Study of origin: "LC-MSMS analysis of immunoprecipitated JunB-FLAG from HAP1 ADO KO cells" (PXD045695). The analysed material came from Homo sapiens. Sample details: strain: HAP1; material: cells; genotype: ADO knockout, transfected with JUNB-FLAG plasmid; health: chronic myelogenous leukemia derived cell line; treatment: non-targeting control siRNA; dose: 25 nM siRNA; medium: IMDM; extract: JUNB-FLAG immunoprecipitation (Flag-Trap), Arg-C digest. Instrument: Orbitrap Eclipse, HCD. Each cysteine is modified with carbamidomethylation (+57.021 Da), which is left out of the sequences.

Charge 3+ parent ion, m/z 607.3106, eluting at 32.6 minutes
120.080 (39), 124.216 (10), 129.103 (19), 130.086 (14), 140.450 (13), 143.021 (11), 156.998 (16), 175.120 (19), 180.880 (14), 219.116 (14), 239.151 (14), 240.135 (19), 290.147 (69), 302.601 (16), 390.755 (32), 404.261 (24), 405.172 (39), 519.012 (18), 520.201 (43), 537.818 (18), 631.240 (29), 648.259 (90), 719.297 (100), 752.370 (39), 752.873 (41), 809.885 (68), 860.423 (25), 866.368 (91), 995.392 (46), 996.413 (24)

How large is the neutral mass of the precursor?
1818.910 Da, found by subtracting 1.00728 from the m/z and multiplying the difference by 3.

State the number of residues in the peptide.
Its length is 15 residues.

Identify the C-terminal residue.
Arginine, symbol R.

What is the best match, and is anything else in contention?
  QKVKELVEFAQDDDR - 99%

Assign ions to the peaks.
719.297 is y(6), 866.368 is y(7), 648.259 is y(5), 290.147 is y(2), 520.201 is y(4), 405.172 is y(3), 120.080 is b(2)-H2O++, 631.240 is y(5)-NH3, 404.261 is b(7)-H2O++, 240.135 is b(2)-NH3, 175.120 is y(1), 239.151 is b(2)-H2O

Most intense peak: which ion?
The peak at m/z 719.297 is the ion y(6), which here means the last 6 residues (AQDDDR), charge 1+.

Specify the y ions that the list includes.
y1, y2, y3, y4, y5, y6 and y7.

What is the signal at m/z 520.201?
m/z 520.201 is y(4): the last 4 residues (DDDR), charge 1+.

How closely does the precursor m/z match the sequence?
Expected m/z 607.3110; deviation -0.7 ppm.